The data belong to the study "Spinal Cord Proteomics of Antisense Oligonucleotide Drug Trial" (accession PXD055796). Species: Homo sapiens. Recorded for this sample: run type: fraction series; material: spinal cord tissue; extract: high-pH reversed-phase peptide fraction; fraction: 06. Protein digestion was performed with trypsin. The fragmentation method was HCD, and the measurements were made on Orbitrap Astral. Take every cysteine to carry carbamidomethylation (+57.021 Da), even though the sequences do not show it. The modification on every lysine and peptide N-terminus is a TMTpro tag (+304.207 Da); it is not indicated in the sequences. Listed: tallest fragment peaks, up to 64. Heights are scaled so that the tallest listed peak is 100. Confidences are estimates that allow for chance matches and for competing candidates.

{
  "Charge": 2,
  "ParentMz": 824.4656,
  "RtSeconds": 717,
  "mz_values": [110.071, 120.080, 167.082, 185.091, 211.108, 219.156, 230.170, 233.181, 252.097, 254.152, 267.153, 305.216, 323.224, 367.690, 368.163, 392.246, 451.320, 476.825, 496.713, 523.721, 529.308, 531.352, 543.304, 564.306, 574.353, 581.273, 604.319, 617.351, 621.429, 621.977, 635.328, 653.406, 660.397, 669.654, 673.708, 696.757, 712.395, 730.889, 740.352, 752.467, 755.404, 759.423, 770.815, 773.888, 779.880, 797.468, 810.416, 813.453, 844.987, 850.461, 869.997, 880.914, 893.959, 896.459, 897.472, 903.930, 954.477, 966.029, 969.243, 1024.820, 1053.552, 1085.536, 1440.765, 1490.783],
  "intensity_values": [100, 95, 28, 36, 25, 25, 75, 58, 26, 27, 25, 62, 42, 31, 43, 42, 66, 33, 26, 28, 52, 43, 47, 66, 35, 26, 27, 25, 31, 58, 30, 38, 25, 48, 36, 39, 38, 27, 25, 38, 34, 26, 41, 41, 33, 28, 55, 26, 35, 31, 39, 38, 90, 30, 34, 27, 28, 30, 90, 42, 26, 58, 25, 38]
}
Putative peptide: SFLEDMGLK (possible)
Measured neutral mass: 1646.917 Da
Interpreted peaks:
120.080 immonium F
305.216 tag ion
392.246 b1+
451.320 y1+
621.429 y3+
752.467 y4+
850.461 y5-NH3+
896.459 b5+